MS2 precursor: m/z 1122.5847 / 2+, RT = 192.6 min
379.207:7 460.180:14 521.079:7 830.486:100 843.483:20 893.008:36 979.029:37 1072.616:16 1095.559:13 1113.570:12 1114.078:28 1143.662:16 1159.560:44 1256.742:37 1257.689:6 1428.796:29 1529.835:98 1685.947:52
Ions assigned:
379.21	y3 +FGR
830.49	y7
1072.62	y9 +NK
1143.66	y10 +A
1256.74	y11 +L
1428.80	y13 +GD
1529.84	y14 +T
1685.95	y16 +GV
843.48	y16(2+)
893.01	y17(2+) +V
979.03	y19(2+) +GD
460.18	b4
1113.57	prec-H2O(2+)
1114.08	prec-NH3(2+)
Proposed sequence: TWGDVGVTGDLANKPIQLFGR (probable, 90%)
Modifications: none | Theoretical neutral mass: 2243.1699 Da | Share of listed intensity explained: 88% | Backbone bonds with an ion: 10 of 20 | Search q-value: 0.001 | From protein: Phosphate-binding protein (PP_5329, Q88C54) | Residues: 161-181

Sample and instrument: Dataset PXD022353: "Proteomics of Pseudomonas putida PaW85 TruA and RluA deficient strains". The sample was sourced from Pseudomonas putida KT2440. Digestion: trypsin. The instrument was LTQ Orbitrap XL.